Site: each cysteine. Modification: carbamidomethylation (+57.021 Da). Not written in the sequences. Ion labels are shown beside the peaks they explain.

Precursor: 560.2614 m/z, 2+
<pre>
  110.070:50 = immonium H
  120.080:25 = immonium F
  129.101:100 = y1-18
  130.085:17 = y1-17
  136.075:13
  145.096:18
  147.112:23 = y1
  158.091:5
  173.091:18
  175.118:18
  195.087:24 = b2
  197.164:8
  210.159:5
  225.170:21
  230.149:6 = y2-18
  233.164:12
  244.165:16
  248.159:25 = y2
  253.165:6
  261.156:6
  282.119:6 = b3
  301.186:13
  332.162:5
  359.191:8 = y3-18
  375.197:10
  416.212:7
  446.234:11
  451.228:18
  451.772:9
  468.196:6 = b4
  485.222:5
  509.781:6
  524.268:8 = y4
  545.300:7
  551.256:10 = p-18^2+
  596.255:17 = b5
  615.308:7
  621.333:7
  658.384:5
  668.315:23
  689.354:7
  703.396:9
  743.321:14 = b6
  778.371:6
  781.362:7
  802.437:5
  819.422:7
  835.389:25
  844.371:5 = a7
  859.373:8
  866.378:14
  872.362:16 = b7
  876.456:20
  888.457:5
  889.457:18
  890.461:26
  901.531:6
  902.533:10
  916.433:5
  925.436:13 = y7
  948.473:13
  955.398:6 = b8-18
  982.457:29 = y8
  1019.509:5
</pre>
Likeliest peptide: HGSWQFETK (0.99)
Modifications: none | Elemental formula: C51H70N14O15 | Monoisotopic mass: 1118.5145 Da | Mass error: -5.6 ppm | Explained intensity: 46% | Backbone bonds with an ion: 8 of 8 | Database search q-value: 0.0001 | Protein: Activator of Hsp90 ATPase 1 family protein (Fjoh_2828, A5FG21) | Location: 55-63 | Neutral mass: 1118.508 Da | Order not shown by the fragments: none

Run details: Species sampled: Flavobacterium johnsoniae UW101. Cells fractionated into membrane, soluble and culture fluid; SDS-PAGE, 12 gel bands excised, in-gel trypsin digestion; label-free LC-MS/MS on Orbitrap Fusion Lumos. The proteins had been digested by trypsin. Instrument of acquisition: Orbitrap Fusion Lumos.